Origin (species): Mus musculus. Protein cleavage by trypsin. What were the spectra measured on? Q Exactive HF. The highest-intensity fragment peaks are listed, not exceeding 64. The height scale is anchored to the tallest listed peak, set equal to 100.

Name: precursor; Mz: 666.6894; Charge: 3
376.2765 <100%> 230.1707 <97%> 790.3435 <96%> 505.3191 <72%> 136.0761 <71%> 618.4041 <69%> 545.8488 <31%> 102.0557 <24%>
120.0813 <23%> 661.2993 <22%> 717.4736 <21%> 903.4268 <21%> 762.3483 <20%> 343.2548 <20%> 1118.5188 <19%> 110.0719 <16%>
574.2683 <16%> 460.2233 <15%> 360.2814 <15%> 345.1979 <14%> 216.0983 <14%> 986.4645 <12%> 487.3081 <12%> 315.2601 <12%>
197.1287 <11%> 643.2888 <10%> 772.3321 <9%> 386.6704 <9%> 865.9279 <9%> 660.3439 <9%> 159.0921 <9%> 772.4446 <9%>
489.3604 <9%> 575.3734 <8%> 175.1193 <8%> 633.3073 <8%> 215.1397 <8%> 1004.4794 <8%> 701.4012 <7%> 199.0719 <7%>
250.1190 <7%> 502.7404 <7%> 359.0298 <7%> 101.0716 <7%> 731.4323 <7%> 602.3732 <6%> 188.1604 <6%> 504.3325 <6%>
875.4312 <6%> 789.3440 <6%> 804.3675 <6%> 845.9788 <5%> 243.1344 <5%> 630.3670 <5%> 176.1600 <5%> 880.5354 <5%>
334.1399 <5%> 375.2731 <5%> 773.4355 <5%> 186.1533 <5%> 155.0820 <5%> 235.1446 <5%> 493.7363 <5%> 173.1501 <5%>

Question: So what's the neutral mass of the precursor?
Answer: Mass (neutral) 1997.046 Da, computed as (m/z − 1.00728) × 3.

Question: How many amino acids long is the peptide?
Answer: The peptide is 14 residues long.

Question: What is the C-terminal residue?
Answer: K, lysine.

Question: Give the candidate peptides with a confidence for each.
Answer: [TMT6plex]-DDGGSEITNYVLEK[TMT6plex]
Match confidence: firm

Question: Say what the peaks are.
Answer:
376.2765  y1
505.3191  y2
618.4041  y3
717.4736  y4
880.5354  y5
345.1979  b1
460.2233  b2
574.2683  b4
661.2993  b5
790.3435  b6
903.4268  b7
1004.4794  b8
1118.5188  b9
487.3081  y2-H2O
643.2888  b5-H2O
772.3321  b6-H2O
986.4645  b8-H2O
633.3073  a5
762.3483  a6
875.4312  a7
197.1287  internal IT-H2O
215.1397  internal IT
216.0983  internal TN
243.1344  internal EI
102.0557  immonium E
136.0761  immonium Y
230.1707  intact tag

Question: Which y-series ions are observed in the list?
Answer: y1, y2, y3, y4 and y5.

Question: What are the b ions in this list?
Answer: b1, b2, b4, b5, b6, b7, b8 and b9.

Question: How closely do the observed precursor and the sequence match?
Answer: The calculated m/z equals 666.6859; accordingly, the error equals +5.2 ppm.